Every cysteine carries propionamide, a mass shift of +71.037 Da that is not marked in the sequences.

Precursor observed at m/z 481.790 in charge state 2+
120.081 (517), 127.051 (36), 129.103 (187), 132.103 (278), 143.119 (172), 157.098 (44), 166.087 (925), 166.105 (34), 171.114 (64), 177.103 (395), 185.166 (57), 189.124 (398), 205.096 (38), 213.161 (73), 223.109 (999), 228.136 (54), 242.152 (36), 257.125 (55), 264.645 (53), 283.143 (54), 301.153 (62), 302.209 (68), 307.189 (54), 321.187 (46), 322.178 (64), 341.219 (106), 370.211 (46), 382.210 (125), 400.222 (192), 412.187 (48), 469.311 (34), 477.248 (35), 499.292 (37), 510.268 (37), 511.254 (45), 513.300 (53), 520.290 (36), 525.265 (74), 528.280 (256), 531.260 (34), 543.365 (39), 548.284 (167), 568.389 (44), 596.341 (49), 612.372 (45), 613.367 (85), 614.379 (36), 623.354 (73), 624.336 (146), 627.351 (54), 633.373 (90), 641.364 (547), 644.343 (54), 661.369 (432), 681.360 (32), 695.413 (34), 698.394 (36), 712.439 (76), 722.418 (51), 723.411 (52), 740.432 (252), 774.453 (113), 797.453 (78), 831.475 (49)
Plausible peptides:
* KYNAAIIGL - almost certain, 99%
Modifications: none
Explained intensity: 21%
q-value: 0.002
Neutral mass: 961.565 Da
Peptide ends: one end was not made by the enzyme
Peak identities: 132.103 -> y1, 171.114 -> y2-H2O, 189.124 -> y2, 302.209 -> y3, 477.248 -> b4, 520.290 -> a5, 531.260 -> b5-NH3, 548.284 -> b5, 633.373 -> a6, 644.343 -> b6-NH3, 661.369 -> b6, 774.453 -> b7, 831.475 -> b8

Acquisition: The specimen is from Desulfofundulus sp. TPOSR. Recorded for this sample: strain: TPOSR (DSM 110707); genome: GCF_011393055.1; material: cells; treatment: lactate (20 mM) as electron donor; time: mid-exponential phase. Digestion was done with trypsin. Instrument used: Orbitrap Exploris 480. Fragmentation used: HCD.